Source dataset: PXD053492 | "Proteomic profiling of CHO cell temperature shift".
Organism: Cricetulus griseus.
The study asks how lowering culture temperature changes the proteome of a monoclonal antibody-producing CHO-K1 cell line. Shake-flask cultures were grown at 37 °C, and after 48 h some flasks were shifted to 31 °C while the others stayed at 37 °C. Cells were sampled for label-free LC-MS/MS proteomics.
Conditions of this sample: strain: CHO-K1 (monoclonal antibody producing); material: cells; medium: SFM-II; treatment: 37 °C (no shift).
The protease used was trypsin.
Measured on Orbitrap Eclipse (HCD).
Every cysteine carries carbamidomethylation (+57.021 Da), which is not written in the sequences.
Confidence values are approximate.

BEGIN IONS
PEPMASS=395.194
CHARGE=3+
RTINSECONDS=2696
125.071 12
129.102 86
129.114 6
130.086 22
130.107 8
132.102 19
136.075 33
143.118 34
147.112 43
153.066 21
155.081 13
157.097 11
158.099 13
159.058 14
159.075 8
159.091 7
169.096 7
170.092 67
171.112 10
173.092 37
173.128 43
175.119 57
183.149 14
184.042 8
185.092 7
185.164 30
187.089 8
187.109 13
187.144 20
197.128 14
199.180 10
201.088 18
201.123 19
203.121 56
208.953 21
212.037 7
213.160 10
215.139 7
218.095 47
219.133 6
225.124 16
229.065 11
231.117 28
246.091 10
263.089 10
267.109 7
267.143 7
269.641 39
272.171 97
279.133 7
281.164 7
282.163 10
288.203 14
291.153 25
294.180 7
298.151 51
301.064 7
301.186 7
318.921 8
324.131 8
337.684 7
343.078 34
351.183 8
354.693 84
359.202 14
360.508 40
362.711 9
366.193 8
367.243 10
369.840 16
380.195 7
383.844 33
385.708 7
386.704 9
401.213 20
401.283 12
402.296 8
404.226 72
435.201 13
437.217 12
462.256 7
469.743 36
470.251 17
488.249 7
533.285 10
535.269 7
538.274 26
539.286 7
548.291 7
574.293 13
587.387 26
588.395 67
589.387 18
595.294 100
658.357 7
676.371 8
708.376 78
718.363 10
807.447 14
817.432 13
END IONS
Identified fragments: {"y1 +R": 175.119, "y2 +P": 272.171, "y3 +E": 401.213, "y4 +H": 538.274, "y4(2+)": 269.641, "y5 +G": 595.294, "y5(2+)": 298.151, "y6 +L": 708.376, "y6(2+)": 354.693, "y7 +V": 807.447, "y7(2+)": 404.226, "y8(2+) +M": 469.743, "y9(2+) +M": 535.269, "b2 +NM": 246.091, "b2-NH3": 229.065, "a2": 218.095, "GHE internal": 324.131, "LGHE internal": 437.217, "imm R": 129.114}
Best hit: NMMVLGHEPR (confident)
Elemental formula: C49H82N16O14S2 | Monoisotopic mass: 1182.5638 Da | Share of listed intensity explained: 36% | Cleavages seen: 9 of 9 | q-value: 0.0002 | Protein: 26S proteasome non-ATPase regulatory subunit 14 (Psmd14, G3I179) | Species: Cricetulus griseus | Stretches of unproven order: none